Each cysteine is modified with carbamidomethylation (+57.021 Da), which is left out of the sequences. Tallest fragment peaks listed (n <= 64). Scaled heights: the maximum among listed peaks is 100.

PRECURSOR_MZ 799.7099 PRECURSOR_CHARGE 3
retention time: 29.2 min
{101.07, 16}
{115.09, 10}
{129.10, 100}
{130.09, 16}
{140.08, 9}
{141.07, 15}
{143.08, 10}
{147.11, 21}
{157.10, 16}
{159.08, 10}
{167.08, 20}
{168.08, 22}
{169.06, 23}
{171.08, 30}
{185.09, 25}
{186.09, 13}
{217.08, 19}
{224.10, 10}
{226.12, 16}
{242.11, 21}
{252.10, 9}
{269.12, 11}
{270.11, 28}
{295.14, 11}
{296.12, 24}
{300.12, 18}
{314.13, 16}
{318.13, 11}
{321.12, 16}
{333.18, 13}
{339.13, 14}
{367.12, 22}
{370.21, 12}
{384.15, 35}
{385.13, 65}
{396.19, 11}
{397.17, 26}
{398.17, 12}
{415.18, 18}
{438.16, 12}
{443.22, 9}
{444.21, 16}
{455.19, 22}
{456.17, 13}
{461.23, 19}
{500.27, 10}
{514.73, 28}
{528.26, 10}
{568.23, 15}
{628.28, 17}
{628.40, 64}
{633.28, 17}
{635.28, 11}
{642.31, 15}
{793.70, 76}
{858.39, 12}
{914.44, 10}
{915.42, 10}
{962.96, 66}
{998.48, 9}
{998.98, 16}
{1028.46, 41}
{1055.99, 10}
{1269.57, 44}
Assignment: QGTDAPSETLKP[+15.9949]GAP[+15.9949]GPQGDQGEK
Confidence in the match: likely
Next best: -
Peak identities: 147.11 = y1; 333.18 = y3; 461.23 = y4; 633.28 = y6; 858.39 = y8; 915.42 = y9; 1028.46 = y10; 514.73 = y10 2+; 1269.57 = y13; 635.28 = y13 2+; 914.44 = y18 2+; 962.96 = y19 2+; 998.48 = y20 2+; 1055.99 = y21 2+; 186.09 = b2; 129.10 = y1-H2O; 130.09 = y1-NH3; 443.22 = y4-H2O; 444.21 = y4-NH3; 168.08 = b2-H2O; 169.06 = b2-NH3; 269.12 = b3-H2O; 270.11 = b3-NH3; 384.15 = b4-H2O; 385.13 = b4-NH3; 455.19 = b5-H2O; 456.17 = b5-NH3; 101.07 = a1; 793.70 = precursor-H2O 3+; 141.07 = GT-H2O internal; 143.08 = P[+15.9949]G-CO internal; 157.10 = PS-CO internal; 159.08 = GT internal; 167.08 = PS-H2O internal; 171.08 = P[+15.9949]G internal; 185.09 = PS internal; 217.08 = TD internal; 226.12 = PQ internal; 242.11 = P[+15.9949]GA internal; 296.12 = PSE-H2O internal; 300.12 = SET-H2O internal; 314.13 = PSE internal; 318.13 = SET internal; 370.21 = KP[+15.9949]GA internal; 396.19 = P[+15.9949]GPQ internal; 398.17 = PQGD internal; 415.18 = PSET internal; 528.26 = PSETL internal; 568.23 = P[+15.9949]GPQGD internal; 998.98 = y20 2+ isotope

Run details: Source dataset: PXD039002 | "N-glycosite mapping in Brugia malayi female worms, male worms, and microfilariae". Biological source: Brugia malayi. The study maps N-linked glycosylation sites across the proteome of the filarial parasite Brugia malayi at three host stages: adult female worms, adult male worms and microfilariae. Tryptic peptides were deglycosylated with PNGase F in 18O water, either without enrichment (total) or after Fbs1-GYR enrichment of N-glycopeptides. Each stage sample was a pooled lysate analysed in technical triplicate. Sample conditions: material: microfilariae; time: microfilariae; treatment: PNGase F deglycosylation in 18O water; extract: total tryptic peptides (no enrichment). Proteins were proteolysed with trypsin. Fragmentation: HCD; instrument: Q Exactive.